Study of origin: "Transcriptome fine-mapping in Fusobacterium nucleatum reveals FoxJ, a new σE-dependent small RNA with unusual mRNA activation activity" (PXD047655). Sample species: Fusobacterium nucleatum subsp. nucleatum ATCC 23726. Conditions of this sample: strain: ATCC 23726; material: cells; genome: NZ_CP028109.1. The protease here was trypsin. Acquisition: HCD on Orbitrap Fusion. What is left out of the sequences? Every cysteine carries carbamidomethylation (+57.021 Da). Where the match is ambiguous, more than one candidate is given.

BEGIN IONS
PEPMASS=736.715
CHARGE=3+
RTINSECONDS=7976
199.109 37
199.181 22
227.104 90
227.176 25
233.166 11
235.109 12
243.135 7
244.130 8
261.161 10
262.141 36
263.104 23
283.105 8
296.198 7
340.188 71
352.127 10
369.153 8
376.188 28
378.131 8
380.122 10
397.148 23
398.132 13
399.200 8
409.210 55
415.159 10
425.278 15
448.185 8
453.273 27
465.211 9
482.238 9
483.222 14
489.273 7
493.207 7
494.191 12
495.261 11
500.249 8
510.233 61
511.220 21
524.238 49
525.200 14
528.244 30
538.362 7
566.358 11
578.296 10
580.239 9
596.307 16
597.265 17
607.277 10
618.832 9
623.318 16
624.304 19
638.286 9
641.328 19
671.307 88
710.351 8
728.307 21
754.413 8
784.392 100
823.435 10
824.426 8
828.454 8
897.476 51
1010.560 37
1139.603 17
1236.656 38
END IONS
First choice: EGNNLILSMPELILFDFDK
Estimated probability: 0.99
Modifications: none
Matched intensity: 83%
Bonds covered: 13 of 18
Source protein: OmpA family protein (ompF, D5RC11)
Residues: 65-83
Protein's organism: Fusobacterium nucleatum
Residues the ladder does not order: E1-N4, S8-M9, D18-K19
Fragment assignments: 262.141 [y2] | 409.210 [y3] | 524.238 [y4] | 671.307 [y5] | 784.392 [y6] | 897.476 [y7] | 1010.560 [y8] | 1139.603 [y9] | 1236.656 [y10] | 618.832 [y10^2+] | 415.159 [b4] | 528.244 [b5] | 641.328 [b6] | 754.413 [b7] | 244.130 [y2-H2O] | 283.105 [b3-H2O] | 397.148 [b4-H2O] | 398.132 [b4-NH3] | 510.233 [b5-H2O] | 511.220 [b5-NH3] | 623.318 [b6-H2O] | 624.304 [b6-NH3] | 823.435 [b8-H2O] | 824.426 [b8-NH3] | 500.249 [a5] | 199.109 [internal PE-CO] | 199.181 [internal LI-CO] | 227.104 [internal PE] | 227.176 [internal LI] | 233.166 [internal LF-CO] | 235.109 [internal FD-CO] | 243.135 [internal EL] | 261.161 [internal LF] | 263.104 [internal FD] | 340.188 [internal PEL] | 376.188 [internal LFD] | 378.131 [internal DFD] | 399.200 [internal GNNL] | 453.273 [internal PELI] | 489.273 [internal ILFD] | 525.200 [internal FDFD] | 566.358 [internal PELIL]